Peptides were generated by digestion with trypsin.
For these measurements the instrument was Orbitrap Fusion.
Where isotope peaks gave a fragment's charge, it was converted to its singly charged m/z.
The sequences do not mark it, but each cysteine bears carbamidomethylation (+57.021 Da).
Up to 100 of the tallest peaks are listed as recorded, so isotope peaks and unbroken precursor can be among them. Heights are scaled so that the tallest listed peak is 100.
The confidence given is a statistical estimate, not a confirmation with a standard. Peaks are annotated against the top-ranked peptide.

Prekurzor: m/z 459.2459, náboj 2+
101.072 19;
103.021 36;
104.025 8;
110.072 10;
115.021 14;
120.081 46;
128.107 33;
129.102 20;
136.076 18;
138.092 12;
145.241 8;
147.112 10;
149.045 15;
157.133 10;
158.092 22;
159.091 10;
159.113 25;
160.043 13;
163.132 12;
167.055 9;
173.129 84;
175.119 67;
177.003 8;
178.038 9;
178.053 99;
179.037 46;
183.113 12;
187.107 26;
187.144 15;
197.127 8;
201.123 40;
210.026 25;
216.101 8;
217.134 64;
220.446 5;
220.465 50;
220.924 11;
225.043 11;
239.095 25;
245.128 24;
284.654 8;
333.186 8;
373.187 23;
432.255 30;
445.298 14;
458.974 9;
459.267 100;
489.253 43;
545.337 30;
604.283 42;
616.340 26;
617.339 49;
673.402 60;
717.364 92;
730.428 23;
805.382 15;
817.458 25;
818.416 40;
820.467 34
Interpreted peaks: 101.072 [imm Q]; 158.092 [y1-NH3+]; 159.091 [imm W]; 173.129 [a2+]; 175.119 [y1+]; 183.113 [b2-H2O+]; 201.123 [b2+]; 489.253 [y3+]; 604.283 [y4+]; 717.364 [y5+]; 818.416 [y6+]
Potential peptides:
* VTLDQWR (98%)
Modifications: none
Calculated monoisotopic mass: 916.4767 Da
Precursor mass error: +0.6 ppm
Bonds covered: 5 of 6
Neutral mass: 916.477 Da